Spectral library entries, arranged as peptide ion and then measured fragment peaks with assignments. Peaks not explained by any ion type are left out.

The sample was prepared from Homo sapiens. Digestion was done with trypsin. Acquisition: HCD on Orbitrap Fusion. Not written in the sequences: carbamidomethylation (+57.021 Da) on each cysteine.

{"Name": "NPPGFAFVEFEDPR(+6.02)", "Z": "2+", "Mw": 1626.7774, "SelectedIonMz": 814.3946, "mz": [120.081, 181.139, 184.108, 212.104, 261.164, 278.192, 291.146, 292.130, 302.149, 373.187, 470.243, 520.255, 567.262, 669.333, 748.367, 757.371, 798.370, 897.442, 1044.514, 1115.541, 1262.625, 1319.638, 1416.692], "intensity": [0.068, 0.062, 0.119, 0.031, 0.029, 1.000, 0.032, 0.025, 0.031, 0.032, 0.024, 0.029, 0.026, 0.039, 0.029, 0.068, 0.061, 0.068, 0.089, 0.095, 0.024, 0.051, 0.191], "label": ["F immonium", "y1", "a2", "b2", "y2-17", "y2", "b3-18", "b3-17", "int. PGF", "int. PGFA", "int. PPGFA", "int. PGFAF", "b6-17", "y5", "y13-18^2", "y13^2", "y6", "y7", "y8", "y9", "y10", "y11", "y12"]}
Reliability: 99%

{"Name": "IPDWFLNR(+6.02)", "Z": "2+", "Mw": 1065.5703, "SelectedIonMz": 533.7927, "mz": [159.092, 181.139, 183.149, 185.092, 211.144, 213.087, 274.120, 278.155, 295.182, 302.114, 326.171, 362.698, 391.241, 399.166, 408.266, 449.183, 468.246, 468.741, 477.251, 538.311, 546.237, 555.335, 631.326, 659.325, 724.384, 741.414, 838.435, 839.416, 856.441, 936.474, 953.495], "intensity": [0.079, 0.063, 0.050, 0.132, 0.035, 0.286, 0.021, 0.023, 0.072, 0.027, 0.037, 0.034, 0.022, 0.117, 0.207, 0.019, 0.039, 0.035, 0.658, 0.023, 0.048, 0.471, 0.020, 0.022, 0.028, 0.992, 0.023, 0.034, 1.000, 0.022, 0.641], "label": ["W immonium", "y1", "a2", "int. PD-28", "b2", "int. PD", "int. DW-28", "y2-17", "y2", "int. DW", "b3", "y5-17^2", "y3-17", "int. PDW", "y3", "int. DWF", "y7-18^2", "y7-17^2", "y7^2", "y4-17", "int. PDWF", "y4", "a5", "b5", "y5-17", "y5", "y6-18", "y6-17", "y6", "y7-17", "y7"]}
Reliability: 99%

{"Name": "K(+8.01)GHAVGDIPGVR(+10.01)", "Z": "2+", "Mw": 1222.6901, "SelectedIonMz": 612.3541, "mz": [185.127, 195.088, 209.103, 266.126, 313.187, 331.197, 384.222, 402.233, 438.272, 501.304, 515.789, 544.298, 551.353, 603.346, 655.352, 673.353, 723.401, 786.444, 822.469, 893.505, 1030.576, 1087.571], "intensity": [0.147, 0.137, 0.193, 0.127, 0.142, 0.211, 0.096, 0.213, 0.272, 0.189, 0.471, 0.211, 1.000, 0.230, 0.104, 0.270, 0.928, 0.149, 0.976, 0.815, 0.093, 0.123], "label": ["y1", "int. GH", "int. HA", "int. GHA", "b3-18", "b3", "b4-18", "b4", "y4", "b5", "y10^2", "y11^2", "y5", "precursor-18^2", "b7-18", "b7", "y7", "b8", "y8", "y9", "y10", "y11"]}
Reliability: 99%